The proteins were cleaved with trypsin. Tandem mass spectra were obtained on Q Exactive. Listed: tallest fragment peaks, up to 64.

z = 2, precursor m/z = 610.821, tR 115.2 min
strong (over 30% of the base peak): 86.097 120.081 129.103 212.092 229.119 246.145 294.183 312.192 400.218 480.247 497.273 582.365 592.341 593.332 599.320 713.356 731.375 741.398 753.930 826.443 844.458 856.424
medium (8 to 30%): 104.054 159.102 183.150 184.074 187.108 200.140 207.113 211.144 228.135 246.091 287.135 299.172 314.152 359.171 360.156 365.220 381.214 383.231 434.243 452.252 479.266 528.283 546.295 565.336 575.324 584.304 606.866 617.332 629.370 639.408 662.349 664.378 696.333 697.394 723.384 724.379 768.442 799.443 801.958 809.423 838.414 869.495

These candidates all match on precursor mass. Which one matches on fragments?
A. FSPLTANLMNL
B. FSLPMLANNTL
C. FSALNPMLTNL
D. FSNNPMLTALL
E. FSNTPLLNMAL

A: FSPLTANLMNL. Compare the matched b and y ions: 5 for A, 0 for B, 1 for C, 0 for D and 0 for E.

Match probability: 0.99
Labelled peaks: 86.097 is imm L/I | 104.054 is imm M | 120.081 is imm F | 207.113 is a2 | 228.135 is y2-H2O | 229.119 is y2-NH3 | 246.145 is y2 | 287.135 is int(TAN) | 294.183 is int(PLT-H2O) | 299.172 is int(ANL) | 312.192 is int(PLT) | 314.152 is b3-H2O | 360.156 is y3-NH3 | 383.231 is int(PLTA) | 400.218 is int(LTAN) | 497.273 is int(PLTAN) | 528.283 is b5-H2O | 546.295 is b5 | 599.320 is b6-H2O | 617.332 is b6 | 731.375 is b7 | 826.443 is b8-H2O | 844.458 is b8